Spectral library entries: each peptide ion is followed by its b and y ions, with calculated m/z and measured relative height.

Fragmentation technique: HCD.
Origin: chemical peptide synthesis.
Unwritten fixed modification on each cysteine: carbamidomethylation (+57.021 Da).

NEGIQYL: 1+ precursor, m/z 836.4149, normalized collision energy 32
132.102:0.21 = y1
244.093:0.98 = b2
295.165:0.10 = y2
301.114:1.00 = b3
414.198:0.27 = b4
423.224:0.06 = y3
542.257:0.05 = b5
705.320:0.05 = b6

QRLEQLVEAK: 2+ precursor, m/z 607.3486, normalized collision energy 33
147.113:0.66 = y1
218.150:0.85 = y2
328.180:0.20 = b5++
347.193:0.24 = y3
384.722:0.22 = b6++
434.256:0.09 = b7++
446.261:0.09 = y4
498.777:0.03 = b8++
527.294:0.20 = b4
559.345:0.03 = y5
655.352:0.58 = b5
687.404:0.03 = y6
768.436:0.87 = b6
816.446:0.03 = y7
867.505:0.55 = b7
996.547:1.00 = b8
1067.584:0.29 = b9

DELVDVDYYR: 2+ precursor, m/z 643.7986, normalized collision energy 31
175.119:0.07 = y1
245.077:1.00 = b2
338.182:0.03 = y2
358.161:0.47 = b3
457.229:0.04 = b4
501.246:0.16 = y3
572.256:0.02 = b5
616.273:0.17 = y4
715.341:0.24 = y5
830.368:0.90 = y6
929.436:0.51 = y7
1042.520:0.17 = y8

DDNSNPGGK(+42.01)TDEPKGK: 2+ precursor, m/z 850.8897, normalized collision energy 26
147.113:0.01 = y1
204.134:0.09 = y2
231.061:0.04 = b2
332.229:0.01 = y3
345.104:0.10 = b3
429.282:0.28 = y4
432.136:0.13 = b4
546.179:0.12 = b5
558.325:0.16 = y5
578.304:0.22 = y11++
635.325:0.09 = y12++
673.352:0.05 = y6
678.841:0.07 = y13++
700.253:0.01 = b7
735.863:0.21 = y14++
774.399:0.11 = y7
793.376:0.10 = y15++
927.380:0.05 = b9
944.505:0.04 = y8
1001.526:0.07 = y9
1028.428:0.01 = b10
1058.548:0.10 = y10
1143.455:0.07 = b11
1155.600:1.00 = y11
1269.643:0.08 = y12
1272.497:0.07 = b12
1356.675:0.01 = y13

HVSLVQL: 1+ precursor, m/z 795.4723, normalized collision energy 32
237.135:1.00 = b2
260.160:0.14 = y2
324.167:0.32 = b3
359.229:0.06 = y3
437.251:0.47 = b4
536.319:0.59 = b5
559.345:0.03 = y5
664.378:0.19 = b6

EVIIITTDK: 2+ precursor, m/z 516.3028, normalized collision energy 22
147.113:0.01 = y1
229.118:0.32 = b2
262.140:0.02 = y2
342.202:0.11 = b3
345.705:0.09 = y6++
363.187:0.07 = y3
402.247:0.24 = y7++
455.286:0.05 = b4
464.235:0.53 = y4
568.370:0.02 = b5
577.319:1.00 = y5
690.403:0.68 = y6
803.487:0.58 = y7